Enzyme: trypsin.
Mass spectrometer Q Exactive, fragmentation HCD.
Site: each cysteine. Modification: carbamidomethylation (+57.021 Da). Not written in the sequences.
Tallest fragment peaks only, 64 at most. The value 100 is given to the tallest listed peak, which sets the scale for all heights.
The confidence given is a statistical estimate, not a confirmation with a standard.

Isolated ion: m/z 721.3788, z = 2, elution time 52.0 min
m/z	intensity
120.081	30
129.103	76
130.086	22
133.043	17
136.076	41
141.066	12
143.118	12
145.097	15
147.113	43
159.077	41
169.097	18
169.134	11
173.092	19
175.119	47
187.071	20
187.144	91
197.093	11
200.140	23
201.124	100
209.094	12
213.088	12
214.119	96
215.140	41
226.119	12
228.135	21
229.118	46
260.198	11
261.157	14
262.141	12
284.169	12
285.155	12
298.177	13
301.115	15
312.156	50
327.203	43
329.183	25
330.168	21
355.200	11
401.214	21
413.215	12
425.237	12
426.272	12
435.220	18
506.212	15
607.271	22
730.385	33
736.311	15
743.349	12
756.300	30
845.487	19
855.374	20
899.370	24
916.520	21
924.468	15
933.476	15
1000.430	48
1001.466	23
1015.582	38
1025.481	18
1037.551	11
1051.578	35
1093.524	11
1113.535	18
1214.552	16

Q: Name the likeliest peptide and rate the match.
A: TINLGTVCAVEHK - confident, 99%

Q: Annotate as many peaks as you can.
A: 129.103 y1-18; 130.086 y1-17; 133.043 immonium C(cam); 147.113 y1; 187.144 a2; 215.140 b2; 284.169 y2; 312.156 b3-17; 329.183 b3; 413.215 y3; 425.237 b4-17; 743.349 y6
Another precursor seems to contribute: DITLTYEGDSSNK, 2+, precursor 721.84. Ions: 229.118 b2; 261.157 y2; 330.168 b3; 435.220 y4; 607.271 y6; 736.311 y7; 899.370 y8; 1214.552 y11